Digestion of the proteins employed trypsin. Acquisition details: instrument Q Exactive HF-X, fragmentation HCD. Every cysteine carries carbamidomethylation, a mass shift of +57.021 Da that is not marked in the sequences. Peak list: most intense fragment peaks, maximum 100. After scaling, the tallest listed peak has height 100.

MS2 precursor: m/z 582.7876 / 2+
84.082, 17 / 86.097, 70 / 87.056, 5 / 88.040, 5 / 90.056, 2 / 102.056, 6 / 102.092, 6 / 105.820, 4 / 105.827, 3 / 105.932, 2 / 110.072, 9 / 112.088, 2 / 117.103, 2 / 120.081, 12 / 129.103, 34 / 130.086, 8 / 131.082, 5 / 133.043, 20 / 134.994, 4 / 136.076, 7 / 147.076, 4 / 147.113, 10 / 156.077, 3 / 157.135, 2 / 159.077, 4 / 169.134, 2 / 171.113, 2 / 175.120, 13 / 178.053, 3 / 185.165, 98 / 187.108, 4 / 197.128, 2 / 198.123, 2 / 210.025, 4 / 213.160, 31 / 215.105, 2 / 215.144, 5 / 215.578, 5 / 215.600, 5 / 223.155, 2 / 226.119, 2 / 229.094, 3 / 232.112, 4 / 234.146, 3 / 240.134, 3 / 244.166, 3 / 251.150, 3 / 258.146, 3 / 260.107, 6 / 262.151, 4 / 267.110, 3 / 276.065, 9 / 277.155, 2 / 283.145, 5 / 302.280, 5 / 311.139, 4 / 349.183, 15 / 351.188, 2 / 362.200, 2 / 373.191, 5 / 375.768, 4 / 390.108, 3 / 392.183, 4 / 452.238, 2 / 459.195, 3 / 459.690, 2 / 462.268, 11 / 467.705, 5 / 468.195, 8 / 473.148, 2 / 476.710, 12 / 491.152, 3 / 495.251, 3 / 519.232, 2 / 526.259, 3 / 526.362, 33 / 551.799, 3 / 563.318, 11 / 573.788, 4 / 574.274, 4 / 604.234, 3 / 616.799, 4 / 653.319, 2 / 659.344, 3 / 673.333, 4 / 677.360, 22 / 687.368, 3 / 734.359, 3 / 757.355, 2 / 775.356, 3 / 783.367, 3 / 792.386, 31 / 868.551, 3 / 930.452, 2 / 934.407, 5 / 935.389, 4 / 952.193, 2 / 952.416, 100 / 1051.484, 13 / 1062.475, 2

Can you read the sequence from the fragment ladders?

Taking the precursor at m/z 582.7876 with its charge of 2+, we get a neutral mass of 1163.561 Da.

Here is the y series, read from the C-terminus and starting from water plus a proton (19.018):
y1 175.120: +156.102 = R
y2 262.151: +87.031 = S
y3 349.183: +87.032 = S
y4 462.268: +113.085 = L/I
y5 563.318: +101.050 = T
y6 677.360: +114.042 = N
y7 792.386: +115.026 = D
y8 952.416: +160.030 = C(+57.02)
y9 1051.484: +99.068 = V
Last y -> MH+ (whole peptide): 113.08 = L/I

b ions read from the N-terminal end; the starting point is a proton (1.007):
b2 213.160: +212.153 = possibly L/I + V (order not shown)
b3 373.191: +160.031 = C(+57.02)

We match the spectrum to IVCDNTLSSR, calculated mass 1163.560 Da. These steps cannot tell L from I.

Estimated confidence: 99%
What each peak is: 86.097: immonium L/I | 87.056: immonium N | 88.040: immonium D | 112.088: immonium R-NH3 | 133.043: immonium C(cam) | 175.120: y1 | 185.165: a2 | 213.160: b2 | 232.112: int VC-CO | 260.107: int VC | 262.151: y2 | 276.065: int CD | 349.183: y3 | 373.191: b3 | 390.108: int CDN | 462.268: y4 | 467.705: y8-H2O 2+ | 468.195: y8-NH3 2+ | 476.710: y8 2+ | 563.318: y5 | 573.788: prec-H2O 2+ | 574.274: prec-NH3 2+ | 659.344: y6-H2O | 677.360: y6 | 775.356: y7-NH3 | 792.386: y7 | 934.407: y8-H2O | 935.389: y8-NH3 | 952.416: y8 | 1051.484: y9